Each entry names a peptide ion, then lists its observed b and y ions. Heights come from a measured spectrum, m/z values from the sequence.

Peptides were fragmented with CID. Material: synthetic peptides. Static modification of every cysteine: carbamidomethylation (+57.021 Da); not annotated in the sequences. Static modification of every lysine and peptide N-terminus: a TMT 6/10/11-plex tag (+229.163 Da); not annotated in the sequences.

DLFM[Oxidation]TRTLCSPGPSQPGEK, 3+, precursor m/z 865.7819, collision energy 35
x=345.197 y=22 "b1"
x=376.276 y=44 "y1"
x=562.340 y=11 "y3"
x=563.309 y=56 "y9^2"
x=605.350 y=11 "b3"
x=659.393 y=100 "y4"
x=686.840 y=11 "y11^2"
x=735.868 y=22 "b10^2"
x=752.385 y=22 "b4"
x=787.451 y=22 "y5"
x=793.906 y=11 "y13^2"
x=812.905 y=33 "b12^2"
x=853.433 y=11 "b5"
x=922.480 y=22 "y15^2"
x=968.977 y=56 "b15^2"
x=971.536 y=11 "y7"
x=995.998 y=11 "y16^2"
x=1069.532 y=11 "y17^2"
x=1110.582 y=33 "b7"
x=1125.610 y=22 "y9"

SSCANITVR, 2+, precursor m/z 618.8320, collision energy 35
x=175.119 y=9 "y1"
x=274.187 y=9 "y2"
x=317.202 y=24 "b1"
x=375.235 y=17 "y3"
x=404.234 y=11 "b2"
x=417.219 y=3 "y7^2"
x=460.735 y=7 "y8^2"
x=488.319 y=11 "y4"
x=564.265 y=38 "b3"
x=602.362 y=16 "y5"
x=635.302 y=32 "b4"
x=673.399 y=21 "y6"
x=749.345 y=100 "b5"
x=833.430 y=27 "y7"
x=862.429 y=65 "b6"
x=920.462 y=58 "y8"
x=963.477 y=63 "b7"
x=1062.545 y=39 "b8"

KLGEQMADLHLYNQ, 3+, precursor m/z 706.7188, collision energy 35
x=261.119 y=4 "y2"
x=424.183 y=4 "y3"
x=443.792 y=5 "b4^2"
x=507.821 y=3 "b5^2"
x=537.267 y=3 "y4"
x=573.341 y=4 "b6^2"
x=587.428 y=2 "b1"
x=608.860 y=2 "b7^2"
x=666.373 y=100 "b8^2"
x=674.326 y=6 "y5"
x=681.311 y=1 "y11^2"
x=722.915 y=46 "b9^2"
x=757.534 y=1 "b3"
x=787.410 y=11 "y6"
x=791.445 y=46 "b10^2"
x=847.987 y=32 "b11^2"
x=886.576 y=2 "b4"
x=929.518 y=20 "b12^2"
x=973.474 y=3 "y8"
x=986.540 y=7 "b13^2"
x=1444.823 y=1 "b9"

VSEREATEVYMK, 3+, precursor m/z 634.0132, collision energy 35
x=329.239 y=9 "b1"
x=351.211 y=13 "b4^2"
x=376.276 y=42 "y1"
x=416.271 y=15 "b2"
x=451.251 y=6 "b6^2"
x=501.775 y=13 "b7^2"
x=507.316 y=47 "y2"
x=535.791 y=4 "y7^2"
x=545.313 y=20 "b3"
x=566.296 y=100 "b8^2"
x=600.313 y=5 "y8^2"
x=615.830 y=28 "b9^2"
x=670.380 y=73 "y3"
x=678.363 y=40 "y9^2"
x=697.362 y=24 "b10^2"
x=701.414 y=1 "b4"
x=742.884 y=4 "y10^2"
x=762.882 y=26 "b11^2"
x=769.448 y=45 "y4"
x=786.400 y=34 "y11^2"
x=830.457 y=2 "b5"
x=898.491 y=11 "y5"
x=901.494 y=2 "b6"
x=999.538 y=5 "y6"
x=1002.542 y=1 "b7"
x=1070.575 y=5 "y7"
x=1131.584 y=5 "b8"
x=1199.618 y=5 "y8"
x=1230.653 y=5 "b9"
x=1393.716 y=4 "b10"
x=1524.757 y=2 "b11"

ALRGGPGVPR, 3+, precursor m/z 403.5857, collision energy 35
x=136.589 y=1 "y2^2"
x=175.119 y=20 "y1"
x=186.124 y=1 "y3^2"
x=214.634 y=1 "y4^2"
x=263.161 y=59 "y5^2"
x=272.172 y=32 "y2"
x=285.700 y=44 "b3^2"
x=291.672 y=9 "y6^2"
x=301.207 y=14 "b1"
x=314.211 y=7 "b4^2"
x=320.182 y=2 "y7^2"
x=342.721 y=13 "b5^2"
x=371.240 y=19 "y3"
x=391.248 y=19 "b6^2"
x=398.233 y=10 "y8^2"
x=414.291 y=21 "b2"
x=419.758 y=25 "b7^2"
x=428.262 y=45 "y4"
x=454.775 y=100 "y9^2"
x=469.293 y=83 "b8^2"
x=517.819 y=31 "b9^2"
x=525.314 y=61 "y5"
x=582.336 y=11 "y6"
x=639.357 y=30 "y7"
x=781.488 y=1 "b6"
x=838.510 y=3 "b7"
x=937.578 y=2 "b8"

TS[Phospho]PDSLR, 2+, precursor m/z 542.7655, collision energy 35
x=175.119 y=8 "y1"
x=288.203 y=5 "y2"
x=331.218 y=2 "b1"
x=375.235 y=55 "y3"
x=377.660 y=11 "y6^2"
x=490.262 y=5 "y4"
x=498.216 y=28 "b2"
x=587.315 y=100 "y5"
x=595.269 y=4 "b3"
x=710.296 y=33 "b4"
x=754.313 y=1 "y6"
x=797.328 y=2 "b5"
x=910.412 y=3 "b6"

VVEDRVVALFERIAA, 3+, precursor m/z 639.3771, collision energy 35
x=329.239 y=7 "b1"
x=414.742 y=17 "b5^2"
x=428.307 y=8 "b2"
x=430.277 y=8 "y4"
x=464.277 y=4 "b6^2"
x=495.293 y=2 "y9^2"
x=513.811 y=5 "b7^2"
x=544.827 y=2 "y10^2"
x=549.329 y=8 "b8^2"
x=557.350 y=46 "b3"
x=559.320 y=8 "y5"
x=605.871 y=20 "b9^2"
x=622.877 y=80 "y11^2"
x=672.377 y=29 "b4"
x=679.406 y=14 "b10^2"
x=680.391 y=100 "y12^2"
x=706.388 y=11 "y6"
x=743.927 y=17 "b11^2"
x=744.912 y=6 "y13^2"
x=794.446 y=15 "y14^2"
x=819.472 y=8 "y7"
x=821.978 y=2 "b12^2"
x=828.478 y=2 "b5"
x=878.520 y=2 "b13^2"
x=890.509 y=11 "y8"
x=989.578 y=7 "y9"
x=1088.646 y=9 "y10"

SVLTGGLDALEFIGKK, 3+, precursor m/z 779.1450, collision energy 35
x=317.202 y=10 "b1"
x=367.270 y=2 "y2^2"
x=376.276 y=16 "y1"
x=395.781 y=12 "y3^2"
x=416.271 y=18 "b2"
x=452.323 y=11 "y4^2"
x=525.857 y=32 "y5^2"
x=529.355 y=27 "b3"
x=590.379 y=12 "y6^2"
x=630.402 y=21 "b4"
x=646.921 y=7 "y7^2"
x=682.439 y=100 "y8^2"
x=687.424 y=8 "b5"
x=733.534 y=9 "y2"
x=739.953 y=6 "y9^2"
x=744.445 y=19 "b6"
x=790.555 y=56 "y3"
x=796.495 y=3 "y10^2"
x=825.006 y=10 "y11^2"
x=853.516 y=16 "y12^2"
x=857.529 y=9 "b7"
x=903.639 y=42 "y4"
x=960.582 y=18 "y14^2"
x=972.556 y=47 "b8"
x=980.580 y=12 "b15^2"
x=1010.116 y=9 "y15^2"
x=1043.593 y=23 "b9"
x=1050.708 y=20 "y5"
x=1156.677 y=8 "b10"
x=1179.750 y=13 "y6"
x=1285.720 y=16 "b11"
x=1292.834 y=4 "y7"
x=1363.871 y=3 "y8"
x=1432.788 y=6 "b12"
x=1478.898 y=2 "y9"
x=1545.873 y=5 "b13"
x=1602.894 y=1 "b14"

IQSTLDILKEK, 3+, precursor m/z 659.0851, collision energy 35
x=343.254 y=11 "b1"
x=376.276 y=15 "y1"
x=431.792 y=10 "y3^2"
x=471.313 y=10 "b2"
x=488.334 y=9 "y4^2"
x=505.318 y=13 "y2"
x=544.876 y=100 "y5^2"
x=558.345 y=5 "b3"
x=602.389 y=8 "y6^2"
x=709.455 y=7 "y8^2"
x=735.968 y=21 "b9^2"
x=752.971 y=19 "y9^2"
x=772.477 y=4 "b5"
x=800.490 y=22 "b10^2"
x=817.000 y=17 "y10^2"
x=862.576 y=9 "y3"
x=887.504 y=66 "b6"
x=975.660 y=6 "y4"
x=1000.588 y=6 "b7"
x=1088.744 y=3 "y5"
x=1113.672 y=4 "b8"
x=1203.771 y=2 "y6"
x=1316.855 y=1 "y7"

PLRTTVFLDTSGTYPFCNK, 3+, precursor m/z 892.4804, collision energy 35
x=376.276 y=22 "y1"
x=399.755 y=5 "b5^2"
x=440.307 y=2 "b2"
x=447.739 y=29 "y5^2"
x=449.290 y=1 "b6^2"
x=490.319 y=20 "y2"
x=522.824 y=6 "b7^2"
x=529.271 y=16 "y6^2"
x=579.366 y=11 "b8^2"
x=596.408 y=2 "b3"
x=608.305 y=2 "y8^2"
x=636.879 y=89 "b9^2"
x=650.349 y=40 "y3"
x=651.821 y=9 "y9^2"
x=687.403 y=20 "b10^2"
x=697.456 y=22 "b4"
x=702.345 y=4 "y10^2"
x=730.919 y=19 "b11^2"
x=759.430 y=31 "b12^2"
x=797.418 y=21 "y4"
x=798.503 y=12 "b5"
x=809.954 y=100 "b13^2"
x=816.400 y=5 "y12^2"
x=894.471 y=6 "y5"
x=897.572 y=6 "b6"
x=939.469 y=44 "y14^2"
x=989.993 y=1 "y15^2"
x=1013.546 y=12 "b16^2"
x=1040.517 y=2 "y16^2"
x=1044.640 y=9 "b7"
x=1057.534 y=29 "y6"
x=1093.561 y=6 "b17^2"
x=1118.567 y=4 "y17^2"
x=1150.583 y=11 "b18^2"
x=1157.724 y=6 "b8"
x=1158.582 y=15 "y7"
x=1175.109 y=2 "y18^2"
x=1215.603 y=15 "y8"
x=1272.751 y=13 "b9"
x=1302.635 y=6 "y9"
x=1373.799 y=4 "b10"
x=1403.683 y=22 "y10"
x=1460.831 y=4 "b11"
x=1517.853 y=4 "b12"
x=1518.710 y=5 "y11"
x=1618.900 y=6 "b13"
x=1781.964 y=12 "b14"